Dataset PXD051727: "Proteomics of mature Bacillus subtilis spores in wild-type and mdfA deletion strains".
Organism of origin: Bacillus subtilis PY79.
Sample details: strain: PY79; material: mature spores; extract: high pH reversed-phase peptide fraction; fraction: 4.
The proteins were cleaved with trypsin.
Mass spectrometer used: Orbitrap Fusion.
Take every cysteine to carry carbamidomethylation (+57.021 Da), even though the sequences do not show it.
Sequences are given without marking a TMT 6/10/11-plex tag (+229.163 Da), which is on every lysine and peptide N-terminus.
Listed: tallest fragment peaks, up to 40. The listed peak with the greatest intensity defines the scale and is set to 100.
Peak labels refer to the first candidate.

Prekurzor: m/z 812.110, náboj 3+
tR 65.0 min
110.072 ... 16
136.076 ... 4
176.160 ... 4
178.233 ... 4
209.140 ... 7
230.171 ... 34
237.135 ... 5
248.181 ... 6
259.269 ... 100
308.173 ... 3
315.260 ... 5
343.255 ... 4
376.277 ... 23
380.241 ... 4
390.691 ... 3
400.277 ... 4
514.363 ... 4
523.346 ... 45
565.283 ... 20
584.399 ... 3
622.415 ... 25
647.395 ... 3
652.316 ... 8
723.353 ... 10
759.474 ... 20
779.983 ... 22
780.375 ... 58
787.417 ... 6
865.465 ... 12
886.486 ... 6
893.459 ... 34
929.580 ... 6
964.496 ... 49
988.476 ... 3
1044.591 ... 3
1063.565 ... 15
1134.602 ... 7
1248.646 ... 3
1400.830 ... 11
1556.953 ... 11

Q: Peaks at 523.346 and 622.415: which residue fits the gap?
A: Peak-to-peak difference 99.069; matches valine (V), residue mass 99.068.

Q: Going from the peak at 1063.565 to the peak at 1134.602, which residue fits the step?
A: That is a gap of 71.037, so it matches alanine (A) (residue mass 71.037).

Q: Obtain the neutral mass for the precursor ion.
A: In daltons, 2433.308, from (m/z − 1.00728) × 3.

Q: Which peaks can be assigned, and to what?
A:
376.28: y1
523.35: y2
622.42: y3
759.47: y4
380.24: y4^2+
929.58: y6
565.28: b3
652.32: b4
723.35: b5
780.38: b6
893.46: b7
964.50: b8
1063.57: b9
1134.60: b10
1248.65: b11
865.47: a7
209.14: internal HV-CO
237.14: internal HV
308.17: internal GIH
110.07: immonium H
136.08: immonium Y
230.17: whole tag

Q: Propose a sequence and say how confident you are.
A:
1. GYDSAGIAVANEQGIHVFK (very strong)

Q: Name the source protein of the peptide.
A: Glutamine--fructose-6-phosphate aminotransferase [isomerizing] (glmS, P0CI73), residues 28 to 46.

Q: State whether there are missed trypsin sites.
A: No missed cleavages.

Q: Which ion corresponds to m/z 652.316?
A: m/z 652.316 is identified as b4, representing the first 4 residues (GYDS), charge 1+.